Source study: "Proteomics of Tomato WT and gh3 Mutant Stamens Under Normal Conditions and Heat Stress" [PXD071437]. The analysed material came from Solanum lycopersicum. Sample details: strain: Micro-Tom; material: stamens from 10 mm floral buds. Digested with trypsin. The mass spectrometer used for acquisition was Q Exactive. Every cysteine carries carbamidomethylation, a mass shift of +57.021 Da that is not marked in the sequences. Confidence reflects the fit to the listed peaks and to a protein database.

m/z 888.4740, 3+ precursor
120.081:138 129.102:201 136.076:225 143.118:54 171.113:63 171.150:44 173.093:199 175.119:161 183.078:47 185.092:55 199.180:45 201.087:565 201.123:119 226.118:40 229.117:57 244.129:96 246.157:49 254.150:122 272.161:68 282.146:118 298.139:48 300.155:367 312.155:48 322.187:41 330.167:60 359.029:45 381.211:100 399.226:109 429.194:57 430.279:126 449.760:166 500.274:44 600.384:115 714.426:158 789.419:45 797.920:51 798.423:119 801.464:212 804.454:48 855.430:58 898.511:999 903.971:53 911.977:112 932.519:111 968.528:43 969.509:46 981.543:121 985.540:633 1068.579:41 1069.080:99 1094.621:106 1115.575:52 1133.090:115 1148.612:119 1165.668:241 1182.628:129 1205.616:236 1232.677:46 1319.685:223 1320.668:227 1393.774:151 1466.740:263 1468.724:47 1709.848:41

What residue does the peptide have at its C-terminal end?
R, arginine.

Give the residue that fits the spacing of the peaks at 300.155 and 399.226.
The residue mass of valine (V) is 99.068, which matches the gap of 99.071.

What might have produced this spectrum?
  EAVVESLLLDKFNGYSPSNGLAIAR - 0.99

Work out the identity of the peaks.
175.12 [y_1]; 246.16 [y_2]; 430.28 [y_4]; 600.38 [y_6]; 714.43 [y_7]; 801.46 [y_8]; 898.51 [y_9]; 449.76 [y_9++]; 985.54 [y_10]; 1148.61 [y_11]; 1205.62 [y_12]; 1319.69 [y_13]; 1466.74 [y_14]; 797.92 [y_15++]; 1709.85 [y_16]; 855.43 [y_16++]; 911.98 [y_17++]; 968.53 [y_18++]; 1068.58 [y_20++]; 1133.09 [y_21++]; 1182.63 [y_22++]; 201.09 [b_2]; 300.16 [b_3]; 399.23 [b_4]; 789.42 [y_15-NH3++]; 183.08 [b_2-H2O]; 282.15 [b_3-H2O]; 381.21 [b_4-H2O]; 173.09 [a_2]; 272.16 [a_3]; 143.12 [int(AV-CO)]; 171.11 [int(AV)]; 185.09 [int(SP)]; 201.12 [int(SL)]; 229.12 [int(VE)]; 244.13 [int(DK)]; 312.16 [int(ESL-H2O)]; 330.17 [int(ESL)]; 120.08 [F immonium]; 136.08 [Y immonium]; 1069.08 [y_20++ 13C]